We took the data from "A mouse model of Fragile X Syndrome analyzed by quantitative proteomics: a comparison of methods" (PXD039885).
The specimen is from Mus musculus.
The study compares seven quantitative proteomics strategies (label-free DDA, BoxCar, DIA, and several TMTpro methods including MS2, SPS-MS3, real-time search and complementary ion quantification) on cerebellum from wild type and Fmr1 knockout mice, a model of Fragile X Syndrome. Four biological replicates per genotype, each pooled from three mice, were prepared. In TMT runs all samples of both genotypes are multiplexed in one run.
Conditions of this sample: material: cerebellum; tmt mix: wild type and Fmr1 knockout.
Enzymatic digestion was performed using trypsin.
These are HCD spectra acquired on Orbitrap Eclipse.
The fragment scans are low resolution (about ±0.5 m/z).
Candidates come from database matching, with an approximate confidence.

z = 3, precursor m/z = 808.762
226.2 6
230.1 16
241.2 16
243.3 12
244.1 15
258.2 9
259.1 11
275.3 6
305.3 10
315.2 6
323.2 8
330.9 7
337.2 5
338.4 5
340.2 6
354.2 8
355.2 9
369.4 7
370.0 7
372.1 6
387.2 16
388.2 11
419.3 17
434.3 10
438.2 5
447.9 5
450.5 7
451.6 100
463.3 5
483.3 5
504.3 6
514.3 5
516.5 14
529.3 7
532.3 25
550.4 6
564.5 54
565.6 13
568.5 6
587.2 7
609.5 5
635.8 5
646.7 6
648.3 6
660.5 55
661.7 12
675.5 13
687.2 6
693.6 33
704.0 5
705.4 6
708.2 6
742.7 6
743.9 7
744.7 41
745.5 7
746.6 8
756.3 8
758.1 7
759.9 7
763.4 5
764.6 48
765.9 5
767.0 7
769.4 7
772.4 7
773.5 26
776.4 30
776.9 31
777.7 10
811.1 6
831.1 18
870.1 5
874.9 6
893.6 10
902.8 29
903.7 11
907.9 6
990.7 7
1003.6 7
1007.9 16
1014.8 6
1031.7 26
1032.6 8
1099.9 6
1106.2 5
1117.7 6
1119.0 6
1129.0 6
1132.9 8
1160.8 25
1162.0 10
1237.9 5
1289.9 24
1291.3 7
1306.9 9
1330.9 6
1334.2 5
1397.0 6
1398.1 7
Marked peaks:
451.6	y1
564.5	y2
693.6	y3
764.6	y4
893.6	y5
1007.9	y6
568.5	y7 2+
419.3	b1
532.3	b2
660.5	b3
773.5	b4
902.8	b5
1031.7	b6
516.5	b6 2+
1160.8	b7
1289.9	b8
831.1	b11 2+
434.3	y1-NH3
675.5	y3-H2O
746.6	y4-H2O
990.7	y6-NH3
565.6	y2 iso1
903.7	b5 iso1
1032.6	b6 iso1
Plausible peptides: {"(+304.21)-NLQLEEEEQNEAELK(+304.21)": "99%"}
Mods: a TMTpro tag on the N-terminus and a TMTpro tag on K15
Calculated monoisotopic mass: 2423.2677 Da
Intensity explained: 48%
Bonds covered: 14 of 14
From protein: NEDD8 ultimate buster 1 (Nub1, P54729)
Location: 169-183
Protein's organism: Mus musculus
Residues whose order the peaks leave open: none